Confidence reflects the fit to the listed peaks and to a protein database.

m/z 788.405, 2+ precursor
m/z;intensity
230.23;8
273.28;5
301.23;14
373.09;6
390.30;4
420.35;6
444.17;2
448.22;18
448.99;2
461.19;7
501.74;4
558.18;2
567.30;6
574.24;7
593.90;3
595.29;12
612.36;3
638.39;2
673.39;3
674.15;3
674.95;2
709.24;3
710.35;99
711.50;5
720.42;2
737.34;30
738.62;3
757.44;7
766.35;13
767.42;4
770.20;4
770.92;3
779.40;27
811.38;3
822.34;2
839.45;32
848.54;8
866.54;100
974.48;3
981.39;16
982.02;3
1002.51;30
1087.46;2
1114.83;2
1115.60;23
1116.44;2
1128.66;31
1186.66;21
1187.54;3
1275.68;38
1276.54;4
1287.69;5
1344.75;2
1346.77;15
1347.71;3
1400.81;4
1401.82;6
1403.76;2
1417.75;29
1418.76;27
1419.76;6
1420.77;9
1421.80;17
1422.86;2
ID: (+229.16)-AFFDEYLATGGR
Est. probability: 0.99
Modified residues: a TMT 6/10/11-plex tag on the N-terminus; Bond coverage: 11 of 11; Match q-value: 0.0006; Protein: Uncharacterized protein (PAPYR_3698, A0ABQ8UQI1); Residues: 295-306; Species: Paratrimastix pyriformis
Matched peaks: 273.28 a1; 301.23 b1; 373.09 y4-NH3; 390.30 y4; 420.35 a2; 444.17 y5-NH3; 448.22 b2; 461.19 y5; 567.30 a3; 574.24 y6; 595.29 b3; 638.39 y11++; 710.35 b4; 711.50 b4 13C; 720.42 y7-NH3; 737.34 y7; 779.40 parent-H2O++; 811.38 a5; 839.45 b5; 848.54 y8-H2O; 866.54 y8; 974.48 a6; 981.39 y9; 1002.51 b6; 1115.60 b7; 1116.44 b7 13C; 1128.66 y10; 1186.66 b8; 1187.54 b8 13C; 1275.68 y11; 1276.54 y11 13C; 1287.69 b9; 1344.75 b10; 1401.82 b11

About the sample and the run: Organism(s): Paratrimastix pyriformis. Conditions of this sample: material: cells; tmt channels: differential centrifugation subcellular fractions (LOPIT). Digested with trypsin. The measurements used Orbitrap Fusion as the mass spectrometer and CID for fragmentation. Expect fragment mass errors of up to 0.5 m/z.